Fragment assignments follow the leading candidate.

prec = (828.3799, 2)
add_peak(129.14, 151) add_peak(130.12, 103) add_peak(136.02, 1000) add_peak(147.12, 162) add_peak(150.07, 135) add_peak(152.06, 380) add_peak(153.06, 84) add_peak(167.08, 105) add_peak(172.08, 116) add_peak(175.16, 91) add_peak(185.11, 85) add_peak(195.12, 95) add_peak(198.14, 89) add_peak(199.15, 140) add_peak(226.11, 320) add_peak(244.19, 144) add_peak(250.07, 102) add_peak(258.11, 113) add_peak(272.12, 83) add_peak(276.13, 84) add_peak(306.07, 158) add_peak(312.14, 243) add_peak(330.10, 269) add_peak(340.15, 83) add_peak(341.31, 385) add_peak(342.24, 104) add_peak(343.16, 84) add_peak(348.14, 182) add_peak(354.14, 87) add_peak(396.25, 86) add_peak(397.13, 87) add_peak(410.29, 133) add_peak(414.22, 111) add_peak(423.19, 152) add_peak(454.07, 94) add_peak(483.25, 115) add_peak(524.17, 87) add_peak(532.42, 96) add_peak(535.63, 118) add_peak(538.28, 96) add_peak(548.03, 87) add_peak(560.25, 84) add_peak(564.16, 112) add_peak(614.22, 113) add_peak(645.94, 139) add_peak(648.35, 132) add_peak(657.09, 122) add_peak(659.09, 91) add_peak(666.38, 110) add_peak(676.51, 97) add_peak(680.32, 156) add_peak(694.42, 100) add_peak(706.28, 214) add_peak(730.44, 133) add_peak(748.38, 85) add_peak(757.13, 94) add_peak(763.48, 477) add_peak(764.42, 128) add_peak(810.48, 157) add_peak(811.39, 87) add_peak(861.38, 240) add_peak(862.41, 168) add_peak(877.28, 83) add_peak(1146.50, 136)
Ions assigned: y7-H3PO4 763.48; y3 341.31; b3-NH3 or y2-H2O 226.11; y7 861.38; y1 147.12; y1-H2O 129.14; y2 244.19; y4-H3PO4 410.29; b2 172.08; b6 414.22; y6-H3PO4 666.38; y5-H3PO4 538.28; b7-NH3 454.07; b6-NH3 397.13; b6-H2O 396.25; a4 272.12; b5-NH3 340.15
Candidates, best first: {"GNAGGGGPQVPQQS[Phospho]PPK": "very high, 99%"}
Mods: phosphorylation on S14
Formula: C66H107N22O26P
Calculated monoisotopic mass: 1654.7464 Da
Error: -0.7 ppm
Explained intensity: 30%
Backbone bonds with an ion: 6 of 16
From protein: Protein FAM53C (Fam53c, Q8BXQ8)
Location: 149-165
Residues the ladder does not order: G1-N2, A3-G6, G7-V10, P11-S14

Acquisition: The analysed material came from Mus musculus. Tandem mass spectra were obtained on Orbitrap Fusion Lumos. Low-resolution MS/MS; allow 0.5 m/z on fragment masses.